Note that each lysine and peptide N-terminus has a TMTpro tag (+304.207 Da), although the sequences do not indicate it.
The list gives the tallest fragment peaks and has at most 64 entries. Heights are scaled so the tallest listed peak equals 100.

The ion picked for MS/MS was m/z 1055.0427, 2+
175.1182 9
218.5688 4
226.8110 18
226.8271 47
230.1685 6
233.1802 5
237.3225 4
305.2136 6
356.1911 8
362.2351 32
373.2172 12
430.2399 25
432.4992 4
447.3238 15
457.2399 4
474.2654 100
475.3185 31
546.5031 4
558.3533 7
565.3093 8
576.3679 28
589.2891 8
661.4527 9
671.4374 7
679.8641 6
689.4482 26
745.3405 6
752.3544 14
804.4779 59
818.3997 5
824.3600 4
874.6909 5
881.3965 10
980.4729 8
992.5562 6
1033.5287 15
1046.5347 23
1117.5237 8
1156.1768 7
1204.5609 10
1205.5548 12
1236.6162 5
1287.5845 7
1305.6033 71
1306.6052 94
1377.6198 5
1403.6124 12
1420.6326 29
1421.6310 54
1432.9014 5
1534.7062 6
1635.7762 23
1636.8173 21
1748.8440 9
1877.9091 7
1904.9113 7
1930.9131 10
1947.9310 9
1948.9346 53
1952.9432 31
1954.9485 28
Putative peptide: GITIN[Deamidated]TSHVEYDTPTR (confident, 99%)
Modified residues: deamidation on N5
Precursor error: -0.1 ppm
Intensity explained: 61%
Bond coverage: 14 of 15
Measured neutral mass: 2108.071 Da
Order taken from the database: P14-T15
Ion assignments:
474.27 y4
1306.61 y11 13C
1305.60 y11
804.48 b5
362.24 b1
475.32 b2
1420.63 y12
576.37 b3
689.45 b4
1046.53 precursor-NH3++
447.32 a2
752.35 y6
373.22 y3
1403.61 y12-NH3
1205.55 y10 13C
1204.56 y10
881.40 y7
175.12 y1
661.45 a4
565.31 b8++
1117.52 y9
589.29 y5
356.19 y3-NH3
980.47 y8
558.35 b3-H2O
1287.58 y11-H2O
671.44 b4-H2O
992.56 b7
305.21 tag ion
818.40 b12++
457.24 y4-NH3

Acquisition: Digestion enzyme: trypsin. Measurements were performed with Orbitrap Fusion Lumos as the instrument.